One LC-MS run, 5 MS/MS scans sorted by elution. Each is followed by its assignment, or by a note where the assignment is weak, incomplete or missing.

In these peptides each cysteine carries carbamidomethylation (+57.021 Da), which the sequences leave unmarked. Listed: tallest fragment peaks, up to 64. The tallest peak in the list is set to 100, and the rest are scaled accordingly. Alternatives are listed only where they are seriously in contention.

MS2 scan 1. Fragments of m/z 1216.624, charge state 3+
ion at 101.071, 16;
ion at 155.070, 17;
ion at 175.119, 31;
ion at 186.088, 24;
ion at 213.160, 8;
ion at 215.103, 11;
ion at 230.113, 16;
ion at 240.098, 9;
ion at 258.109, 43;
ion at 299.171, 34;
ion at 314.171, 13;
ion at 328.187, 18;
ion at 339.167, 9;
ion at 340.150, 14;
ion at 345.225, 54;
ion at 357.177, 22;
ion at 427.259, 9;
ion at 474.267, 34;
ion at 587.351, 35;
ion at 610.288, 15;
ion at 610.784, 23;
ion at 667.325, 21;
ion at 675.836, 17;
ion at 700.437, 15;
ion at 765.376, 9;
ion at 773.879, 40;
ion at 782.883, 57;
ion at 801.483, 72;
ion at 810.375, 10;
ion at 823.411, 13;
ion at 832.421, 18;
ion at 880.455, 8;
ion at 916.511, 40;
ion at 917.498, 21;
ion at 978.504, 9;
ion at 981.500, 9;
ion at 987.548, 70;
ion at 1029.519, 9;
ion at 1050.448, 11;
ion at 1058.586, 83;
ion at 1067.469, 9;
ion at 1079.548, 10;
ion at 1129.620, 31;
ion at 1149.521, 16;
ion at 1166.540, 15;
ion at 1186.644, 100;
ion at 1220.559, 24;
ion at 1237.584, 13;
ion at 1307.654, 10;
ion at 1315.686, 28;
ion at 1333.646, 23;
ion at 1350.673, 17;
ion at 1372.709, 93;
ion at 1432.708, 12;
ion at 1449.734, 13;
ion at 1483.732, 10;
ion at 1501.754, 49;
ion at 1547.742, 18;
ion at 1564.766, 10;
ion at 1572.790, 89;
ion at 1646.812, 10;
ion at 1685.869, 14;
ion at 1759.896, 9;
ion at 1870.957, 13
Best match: QEVETGSAQHVAIVDVLGQIAEGEGAAADTIIEGLR picked at isotope +1 [almost certain]
Formula: C155H256N44O57
Assigned peaks:
ion at 101.071, 16 a1+;
ion at 155.070, 17 unassigned;
ion at 175.119, 31 y1+;
ion at 186.088, 24 int(GQ);
ion at 213.160, 8 int(IV);
ion at 215.103, 11 int(VD);
ion at 230.113, 16 a2+;
ion at 240.098, 9 b2-H2O+;
ion at 258.109, 43 b2+;
ion at 299.171, 34 int(LGQ);
ion at 314.171, 13 int(VDV);
ion at 328.187, 18 int(IVD);
ion at 339.167, 9 b3-H2O+;
ion at 340.150, 14 b3-NH3+;
ion at 345.225, 54 y3+;
ion at 357.177, 22 b3+;
ion at 427.259, 9 unassigned;
ion at 474.267, 34 y4+;
ion at 587.351, 35 y5+;
ion at 610.288, 15 b12-H2O++;
ion at 610.784, 23 b12-NH3++;
ion at 667.325, 21 b13-NH3++;
ion at 675.836, 17 b13++;
ion at 700.437, 15 y6+;
ion at 765.376, 9 unassigned;
ion at 773.879, 40 b15-H2O++;
ion at 782.883, 57 b15++;
ion at 801.483, 72 y7+;
ion at 810.375, 10 unassigned;
ion at 823.411, 13 b16-H2O++;
ion at 832.421, 18 b16++;
ion at 880.455, 8 b17-NH3++;
ion at 916.511, 40 y8+;
ion at 917.498, 21 unassigned;
ion at 978.504, 9 unassigned;
ion at 981.500, 9 b19++;
ion at 987.548, 70 y9+;
ion at 1029.519, 9 unassigned;
ion at 1050.448, 11 b10-NH3+;
ion at 1058.586, 83 y10+;
ion at 1067.469, 9 b10+;
ion at 1079.548, 10 unassigned;
ion at 1129.620, 31 y11+;
ion at 1149.521, 16 b11-NH3+;
ion at 1166.540, 15 b11+;
ion at 1186.644, 100 y12+;
ion at 1220.559, 24 b12-NH3+;
ion at 1237.584, 13 b12+;
ion at 1307.654, 10 unassigned;
ion at 1315.686, 28 y13+;
ion at 1333.646, 23 b13-NH3+;
ion at 1350.673, 17 b13+;
ion at 1372.709, 93 y14+;
ion at 1432.708, 12 b14-NH3+;
ion at 1449.734, 13 b14+;
ion at 1483.732, 10 y15-H2O+;
ion at 1501.754, 49 y15+;
ion at 1547.742, 18 b15-NH3+;
ion at 1564.766, 10 b15+;
ion at 1572.790, 89 y16+;
ion at 1646.812, 10 b16-NH3+;
ion at 1685.869, 14 y17+;
ion at 1759.896, 9 y35++;
ion at 1870.957, 13 y19+

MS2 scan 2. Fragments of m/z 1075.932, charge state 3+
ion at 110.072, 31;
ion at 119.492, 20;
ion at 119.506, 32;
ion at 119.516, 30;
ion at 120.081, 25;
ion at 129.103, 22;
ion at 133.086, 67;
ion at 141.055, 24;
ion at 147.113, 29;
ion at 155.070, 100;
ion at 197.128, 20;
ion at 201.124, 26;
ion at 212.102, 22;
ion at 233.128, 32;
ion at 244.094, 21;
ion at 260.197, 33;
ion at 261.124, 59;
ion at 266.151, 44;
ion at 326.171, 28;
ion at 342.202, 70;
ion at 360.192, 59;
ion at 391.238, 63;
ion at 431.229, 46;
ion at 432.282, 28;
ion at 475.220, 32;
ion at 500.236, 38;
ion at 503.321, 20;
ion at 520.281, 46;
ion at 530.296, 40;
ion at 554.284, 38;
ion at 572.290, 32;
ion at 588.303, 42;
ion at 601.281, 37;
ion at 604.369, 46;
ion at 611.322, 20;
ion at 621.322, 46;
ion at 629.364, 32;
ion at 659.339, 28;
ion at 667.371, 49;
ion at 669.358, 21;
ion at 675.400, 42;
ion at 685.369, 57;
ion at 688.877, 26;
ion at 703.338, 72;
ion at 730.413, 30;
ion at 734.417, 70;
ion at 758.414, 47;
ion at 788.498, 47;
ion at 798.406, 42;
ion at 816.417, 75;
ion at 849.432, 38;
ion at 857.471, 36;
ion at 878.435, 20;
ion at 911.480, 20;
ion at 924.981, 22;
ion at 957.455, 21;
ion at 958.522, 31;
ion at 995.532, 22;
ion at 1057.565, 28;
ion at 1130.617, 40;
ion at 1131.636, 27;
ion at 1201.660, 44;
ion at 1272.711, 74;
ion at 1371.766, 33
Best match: N[+0.9840]LPYVAVVTPTSVDPVSLVAADQVIATATALK picked at isotope +1 [highly likely]
Formula: C146H242N34O47
Assigned peaks:
ion at 110.072, 31 unassigned;
ion at 119.492, 20 unassigned;
ion at 119.506, 32 unassigned;
ion at 119.516, 30 unassigned;
ion at 120.081, 25 unassigned;
ion at 129.103, 22 y1-H2O+;
ion at 133.086, 67 unassigned;
ion at 141.055, 24 unassigned;
ion at 147.113, 29 y1+;
ion at 155.070, 100 unassigned;
ion at 197.128, 20 unassigned;
ion at 201.124, 26 a2+;
ion at 212.102, 22 unassigned;
ion at 233.128, 32 unassigned;
ion at 244.094, 21 unassigned;
ion at 260.197, 33 y2+;
ion at 261.124, 59 unassigned;
ion at 266.151, 44 unassigned;
ion at 326.171, 28 b3+;
ion at 342.202, 70 unassigned;
ion at 360.192, 59 int(PYV);
ion at 391.238, 63 unassigned;
ion at 431.229, 46 int(PYVA);
ion at 432.282, 28 y4+;
ion at 475.220, 32 unassigned;
ion at 500.236, 38 int(PTSVD);
ion at 503.321, 20 y5+;
ion at 520.281, 46 unassigned;
ion at 530.296, 40 int(PYVAV);
ion at 554.284, 38 unassigned;
ion at 572.290, 32 unassigned;
ion at 588.303, 42 b5+;
ion at 601.281, 37 unassigned;
ion at 604.369, 46 y6+;
ion at 611.322, 20 unassigned;
ion at 621.322, 46 unassigned;
ion at 629.364, 32 int(PYVAVV);
ion at 659.339, 28 b6+;
ion at 667.371, 49 unassigned;
ion at 669.358, 21 unassigned;
ion at 675.400, 42 y7+;
ion at 685.369, 57 unassigned;
ion at 688.877, 26 unassigned;
ion at 703.338, 72 unassigned;
ion at 730.413, 30 a7+;
ion at 734.417, 70 y15-NH3++;
ion at 758.414, 47 b7+;
ion at 788.498, 47 y8+;
ion at 798.406, 42 unassigned;
ion at 816.417, 75 unassigned;
ion at 849.432, 38 unassigned;
ion at 857.471, 36 b8+;
ion at 878.435, 20 unassigned;
ion at 911.480, 20 unassigned;
ion at 924.981, 22 unassigned;
ion at 957.455, 21 unassigned;
ion at 958.522, 31 b9+;
ion at 995.532, 22 unassigned;
ion at 1057.565, 28 unassigned;
ion at 1130.617, 40 unassigned;
ion at 1131.636, 27 unassigned;
ion at 1201.660, 44 y12+;
ion at 1272.711, 74 y13+;
ion at 1371.766, 33 y14+

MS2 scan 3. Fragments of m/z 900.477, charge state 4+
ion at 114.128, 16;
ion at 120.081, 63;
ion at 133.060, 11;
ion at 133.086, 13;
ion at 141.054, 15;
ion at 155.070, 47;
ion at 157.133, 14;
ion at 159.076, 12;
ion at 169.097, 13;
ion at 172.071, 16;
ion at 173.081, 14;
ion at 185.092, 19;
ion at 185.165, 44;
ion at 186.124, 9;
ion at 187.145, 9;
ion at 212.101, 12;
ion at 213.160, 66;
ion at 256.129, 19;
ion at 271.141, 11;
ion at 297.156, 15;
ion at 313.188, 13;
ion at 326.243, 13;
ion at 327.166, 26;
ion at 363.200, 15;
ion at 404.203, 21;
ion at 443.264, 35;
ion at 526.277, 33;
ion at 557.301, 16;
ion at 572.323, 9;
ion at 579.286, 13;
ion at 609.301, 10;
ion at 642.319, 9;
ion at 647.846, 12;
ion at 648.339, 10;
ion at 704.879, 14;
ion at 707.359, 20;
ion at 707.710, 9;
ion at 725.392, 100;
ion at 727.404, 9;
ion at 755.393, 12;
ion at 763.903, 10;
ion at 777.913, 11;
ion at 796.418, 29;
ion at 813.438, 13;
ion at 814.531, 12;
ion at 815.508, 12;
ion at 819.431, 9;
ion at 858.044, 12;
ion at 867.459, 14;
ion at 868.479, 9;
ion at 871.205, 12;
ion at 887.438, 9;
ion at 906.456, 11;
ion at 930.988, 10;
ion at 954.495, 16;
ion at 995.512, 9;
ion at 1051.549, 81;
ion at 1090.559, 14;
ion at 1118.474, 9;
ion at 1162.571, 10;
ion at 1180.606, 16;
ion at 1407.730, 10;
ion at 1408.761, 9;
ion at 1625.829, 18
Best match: VLLAQLDAFAHDLFAFLTTGSAIEPSAAPANPAQK picked at isotope +3 [highly likely]
Formula: C165H255N41O49
Assigned peaks:
ion at 114.128, 16 unassigned;
ion at 120.081, 63 imm. F;
ion at 133.060, 11 unassigned;
ion at 133.086, 13 unassigned;
ion at 141.054, 15 unassigned;
ion at 155.070, 47 unassigned;
ion at 157.133, 14 unassigned;
ion at 159.076, 12 int(TG);
ion at 169.097, 13 int(AP);
ion at 172.071, 16 unassigned;
ion at 173.081, 14 unassigned;
ion at 185.092, 19 int(PS);
ion at 185.165, 44 a2+;
ion at 186.124, 9 unassigned;
ion at 187.145, 9 unassigned;
ion at 212.101, 12 int(NP);
ion at 213.160, 66 b2+;
ion at 256.129, 19 int(PSA);
ion at 271.141, 11 unassigned;
ion at 297.156, 15 int(PAQ);
ion at 313.188, 13 int(LAQ);
ion at 326.243, 13 b3+;
ion at 327.166, 26 int(PSAA);
ion at 363.200, 15 y7++;
ion at 404.203, 21 unassigned;
ion at 443.264, 35 y4+;
ion at 526.277, 33 y11++;
ion at 557.301, 16 y5+;
ion at 572.323, 9 unassigned;
ion at 579.286, 13 int(PANPAQ);
ion at 609.301, 10 unassigned;
ion at 642.319, 9 unassigned;
ion at 647.846, 12 b12++;
ion at 648.339, 10 unassigned;
ion at 704.879, 14 unassigned;
ion at 707.359, 20 unassigned;
ion at 707.710, 9 unassigned;
ion at 725.392, 100 y7+;
ion at 727.404, 9 unassigned;
ion at 755.393, 12 unassigned;
ion at 763.903, 10 unassigned;
ion at 777.913, 11 b14++;
ion at 796.418, 29 y8+;
ion at 813.438, 13 b15++;
ion at 814.531, 12 unassigned;
ion at 815.508, 12 unassigned;
ion at 819.431, 9 unassigned;
ion at 858.044, 12 unassigned;
ion at 867.459, 14 y9+;
ion at 868.479, 9 unassigned;
ion at 871.205, 12 unassigned;
ion at 887.438, 9 unassigned;
ion at 906.456, 11 unassigned;
ion at 930.988, 10 unassigned;
ion at 954.495, 16 y10+;
ion at 995.512, 9 unassigned;
ion at 1051.549, 81 y11+;
ion at 1090.559, 14 unassigned;
ion at 1118.474, 9 unassigned;
ion at 1162.571, 10 y12-H2O+;
ion at 1180.606, 16 y12+;
ion at 1407.730, 10 unassigned;
ion at 1408.761, 9 unassigned;
ion at 1625.829, 18 b32++

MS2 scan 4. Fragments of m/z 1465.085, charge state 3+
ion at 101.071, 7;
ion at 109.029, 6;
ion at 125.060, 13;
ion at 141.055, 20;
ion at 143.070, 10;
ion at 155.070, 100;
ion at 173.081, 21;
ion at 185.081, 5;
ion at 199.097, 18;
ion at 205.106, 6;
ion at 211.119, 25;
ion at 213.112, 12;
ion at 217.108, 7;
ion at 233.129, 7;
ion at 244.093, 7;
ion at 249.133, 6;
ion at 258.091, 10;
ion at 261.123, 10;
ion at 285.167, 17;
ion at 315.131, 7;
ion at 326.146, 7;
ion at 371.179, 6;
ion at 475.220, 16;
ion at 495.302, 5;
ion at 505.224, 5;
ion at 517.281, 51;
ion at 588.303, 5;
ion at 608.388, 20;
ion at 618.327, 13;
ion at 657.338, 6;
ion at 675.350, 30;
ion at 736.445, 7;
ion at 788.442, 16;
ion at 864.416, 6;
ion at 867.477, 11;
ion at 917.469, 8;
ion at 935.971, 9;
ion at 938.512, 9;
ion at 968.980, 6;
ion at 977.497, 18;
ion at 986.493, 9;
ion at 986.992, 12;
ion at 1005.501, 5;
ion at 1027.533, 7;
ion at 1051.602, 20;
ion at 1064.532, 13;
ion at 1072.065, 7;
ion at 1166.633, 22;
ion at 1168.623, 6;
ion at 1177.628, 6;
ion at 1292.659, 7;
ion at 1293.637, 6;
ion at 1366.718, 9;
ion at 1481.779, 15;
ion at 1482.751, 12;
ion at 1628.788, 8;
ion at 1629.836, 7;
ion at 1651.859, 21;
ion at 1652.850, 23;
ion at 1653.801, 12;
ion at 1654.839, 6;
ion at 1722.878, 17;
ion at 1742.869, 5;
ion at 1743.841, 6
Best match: ARPLIQMALDSLDFN[+0.9840]QTVELADKVAPYVDIFEIGTPCIK picked at isotope +1 [about even] or ARPLIQ[+0.9840]MALDSLDFNQTVELADKVAPYVDIFEIGTPCIK picked at isotope +1 [less likely] or ARPLIQMALDSLDFNQ[+0.9840]TVELADKVAPYVDIFEIGTPCIK picked at isotope +1 [less likely] or ARPLIQMALDSLDFNQTVELADKVAPYVDIFEIGTPCIK picked at isotope +2 [less likely]
Either deamidation, or the instrument picked a heavier isotope.
Assigned peaks, assuming the first:
ion at 101.071, 7 imm. Q;
ion at 109.029, 6 unassigned;
ion at 125.060, 13 unassigned;
ion at 141.055, 20 unassigned;
ion at 143.070, 10 unassigned;
ion at 155.070, 100 unassigned;
ion at 173.081, 21 unassigned;
ion at 185.081, 5 unassigned;
ion at 199.097, 18 unassigned;
ion at 205.106, 6 unassigned;
ion at 211.119, 25 b2-NH3+;
ion at 213.112, 12 unassigned;
ion at 217.108, 7 unassigned;
ion at 233.129, 7 unassigned;
ion at 244.093, 7 unassigned;
ion at 249.133, 6 unassigned;
ion at 258.091, 10 unassigned;
ion at 261.123, 10 unassigned;
ion at 285.167, 17 unassigned;
ion at 315.131, 7 unassigned;
ion at 326.146, 7 unassigned;
ion at 371.179, 6 unassigned;
ion at 475.220, 16 int(PYVD);
ion at 495.302, 5 unassigned;
ion at 505.224, 5 unassigned;
ion at 517.281, 51 y4+;
ion at 588.303, 5 int(PYVDI);
ion at 608.388, 20 unassigned;
ion at 618.327, 13 y5+;
ion at 657.338, 6 y6-H2O+;
ion at 675.350, 30 y6+;
ion at 736.445, 7 unassigned;
ion at 788.442, 16 y7+;
ion at 864.416, 6 unassigned;
ion at 867.477, 11 unassigned;
ion at 917.469, 8 y8+;
ion at 935.971, 9 unassigned;
ion at 938.512, 9 unassigned;
ion at 968.980, 6 unassigned;
ion at 977.497, 18 unassigned;
ion at 986.493, 9 unassigned;
ion at 986.992, 12 unassigned;
ion at 1005.501, 5 unassigned;
ion at 1027.533, 7 unassigned;
ion at 1051.602, 20 unassigned;
ion at 1064.532, 13 y9+;
ion at 1072.065, 7 unassigned;
ion at 1166.633, 22 unassigned;
ion at 1168.623, 6 unassigned;
ion at 1177.628, 6 y10+;
ion at 1292.659, 7 y11+;
ion at 1293.637, 6 unassigned;
ion at 1366.718, 9 unassigned;
ion at 1481.779, 15 unassigned;
ion at 1482.751, 12 unassigned;
ion at 1628.788, 8 unassigned;
ion at 1629.836, 7 unassigned;
ion at 1651.859, 21 y14+;
ion at 1652.850, 23 y14+ iso1;
ion at 1653.801, 12 unassigned;
ion at 1654.839, 6 unassigned;
ion at 1722.878, 17 y15+;
ion at 1742.869, 5 unassigned;
ion at 1743.841, 6 unassigned

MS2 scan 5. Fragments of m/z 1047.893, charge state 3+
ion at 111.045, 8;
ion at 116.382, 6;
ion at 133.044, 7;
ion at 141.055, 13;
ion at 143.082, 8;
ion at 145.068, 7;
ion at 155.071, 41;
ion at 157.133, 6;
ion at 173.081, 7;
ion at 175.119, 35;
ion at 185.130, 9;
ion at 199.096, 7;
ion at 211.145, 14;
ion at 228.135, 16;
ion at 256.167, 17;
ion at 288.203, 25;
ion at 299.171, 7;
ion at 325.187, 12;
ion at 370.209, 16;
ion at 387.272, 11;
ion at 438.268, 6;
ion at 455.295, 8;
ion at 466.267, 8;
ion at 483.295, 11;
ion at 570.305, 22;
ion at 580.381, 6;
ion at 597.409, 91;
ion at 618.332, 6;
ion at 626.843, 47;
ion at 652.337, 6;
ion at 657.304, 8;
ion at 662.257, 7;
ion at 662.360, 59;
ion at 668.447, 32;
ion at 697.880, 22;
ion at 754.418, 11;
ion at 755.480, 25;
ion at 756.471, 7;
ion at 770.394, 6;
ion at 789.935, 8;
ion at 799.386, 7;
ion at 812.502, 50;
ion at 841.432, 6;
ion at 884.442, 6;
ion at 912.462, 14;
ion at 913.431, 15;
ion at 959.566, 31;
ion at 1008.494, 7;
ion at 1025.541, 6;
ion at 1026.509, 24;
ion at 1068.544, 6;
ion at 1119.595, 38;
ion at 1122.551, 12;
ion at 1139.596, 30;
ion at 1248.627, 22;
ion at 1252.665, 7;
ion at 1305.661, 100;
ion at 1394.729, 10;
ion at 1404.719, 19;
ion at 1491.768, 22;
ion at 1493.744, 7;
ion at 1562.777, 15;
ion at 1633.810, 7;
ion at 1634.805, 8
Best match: AALNLDAEDLLLAALAASVGECFGSAPLVLR picked at isotope +1 [almost certain]
Formula: C139H230N36O44S
Assigned peaks:
ion at 111.045, 8 unassigned;
ion at 116.382, 6 unassigned;
ion at 133.044, 7 imm. C(cam);
ion at 141.055, 13 unassigned;
ion at 143.082, 8 b2+;
ion at 145.068, 7 unassigned;
ion at 155.071, 41 unassigned;
ion at 157.133, 6 int(AL-CO);
ion at 173.081, 7 unassigned;
ion at 175.119, 35 y1+;
ion at 185.130, 9 int(AL);
ion at 199.096, 7 unassigned;
ion at 211.145, 14 int(PL);
ion at 228.135, 16 int(LN);
ion at 256.167, 17 b3+;
ion at 288.203, 25 y2+;
ion at 299.171, 7 int(ALN);
ion at 325.187, 12 unassigned;
ion at 370.209, 16 b4+;
ion at 387.272, 11 y3+;
ion at 438.268, 6 unassigned;
ion at 455.295, 8 a5+;
ion at 466.267, 8 b5-NH3+;
ion at 483.295, 11 b5+;
ion at 570.305, 22 unassigned;
ion at 580.381, 6 y5-NH3+;
ion at 597.409, 91 y5+;
ion at 618.332, 6 unassigned;
ion at 626.843, 47 unassigned;
ion at 652.337, 6 b7-NH3+;
ion at 657.304, 8 unassigned;
ion at 662.257, 7 unassigned;
ion at 662.360, 59 unassigned;
ion at 668.447, 32 y6+;
ion at 697.880, 22 unassigned;
ion at 754.418, 11 unassigned;
ion at 755.480, 25 y7+;
ion at 756.471, 7 unassigned;
ion at 770.394, 6 unassigned;
ion at 789.935, 8 unassigned;
ion at 799.386, 7 unassigned;
ion at 812.502, 50 y8+;
ion at 841.432, 6 unassigned;
ion at 884.442, 6 unassigned;
ion at 912.462, 14 unassigned;
ion at 913.431, 15 b9+;
ion at 959.566, 31 y9+;
ion at 1008.494, 7 b10-H2O+;
ion at 1025.541, 6 unassigned;
ion at 1026.509, 24 b10+;
ion at 1068.544, 6 unassigned;
ion at 1119.595, 38 y10+;
ion at 1122.551, 12 b11-NH3+;
ion at 1139.596, 30 b11+;
ion at 1248.627, 22 y11+;
ion at 1252.665, 7 b12+;
ion at 1305.661, 100 y12+;
ion at 1394.729, 10 b14+;
ion at 1404.719, 19 y13+;
ion at 1491.768, 22 y14+;
ion at 1493.744, 7 unassigned;
ion at 1562.777, 15 y15+;
ion at 1633.810, 7 y16+;
ion at 1634.805, 8 y16+ iso1

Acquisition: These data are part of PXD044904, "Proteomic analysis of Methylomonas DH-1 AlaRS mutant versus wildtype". The biological material was derived from Methylomonas sp. The enzyme used for digestion was trypsin. Which instrument and fragmentation? Q Exactive Plus and HCD.